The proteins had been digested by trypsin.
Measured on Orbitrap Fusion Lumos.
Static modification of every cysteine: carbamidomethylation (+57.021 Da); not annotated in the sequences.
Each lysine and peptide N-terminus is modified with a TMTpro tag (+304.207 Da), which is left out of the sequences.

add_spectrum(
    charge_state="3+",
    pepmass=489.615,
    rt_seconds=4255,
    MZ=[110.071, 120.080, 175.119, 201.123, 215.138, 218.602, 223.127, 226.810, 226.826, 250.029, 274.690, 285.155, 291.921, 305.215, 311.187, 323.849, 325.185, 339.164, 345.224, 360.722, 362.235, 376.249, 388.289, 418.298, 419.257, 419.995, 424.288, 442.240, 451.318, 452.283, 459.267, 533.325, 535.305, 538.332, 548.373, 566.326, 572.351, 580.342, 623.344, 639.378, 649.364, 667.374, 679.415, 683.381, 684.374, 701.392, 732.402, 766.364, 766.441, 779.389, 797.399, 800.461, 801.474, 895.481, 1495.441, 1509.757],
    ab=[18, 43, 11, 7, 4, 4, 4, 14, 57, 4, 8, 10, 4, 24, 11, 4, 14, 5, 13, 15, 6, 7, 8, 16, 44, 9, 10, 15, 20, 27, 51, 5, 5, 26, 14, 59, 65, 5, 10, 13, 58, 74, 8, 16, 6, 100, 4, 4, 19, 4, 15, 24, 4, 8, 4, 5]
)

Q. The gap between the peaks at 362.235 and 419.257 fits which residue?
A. Peak-to-peak difference 57.022; matches glycine (G), residue mass 57.021.

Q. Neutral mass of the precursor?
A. Multiplying (m/z − 1.00728) by 3 gives a neutral mass of 1465.823 Da.

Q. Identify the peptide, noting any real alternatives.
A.
1. GGFTVELNGIR, probability 99%

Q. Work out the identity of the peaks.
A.
mz,ion
120.080,imm. F
175.119,y1
201.123,int. TV
285.155,int. LNG
305.215,cleaved tag
345.224,y3
362.235,b1
419.257,b2
442.240,y4-NH3
459.267,y4
538.332,a3
566.326,b3
572.351,y5
639.378,a4
649.364,b4-H2O
667.374,b4
683.381,y6-H2O
701.392,y6
766.441,b5
800.461,y7
895.481,b6

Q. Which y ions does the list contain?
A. y1, y3, y4, y5, y6 and y7.

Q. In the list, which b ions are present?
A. b1, b2, b3, b4, b5 and b6.

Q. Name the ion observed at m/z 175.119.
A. The ion y1 gives the peak at m/z 175.119; it corresponds to the last residue (R), charge 1+.

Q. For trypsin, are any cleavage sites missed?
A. There are none.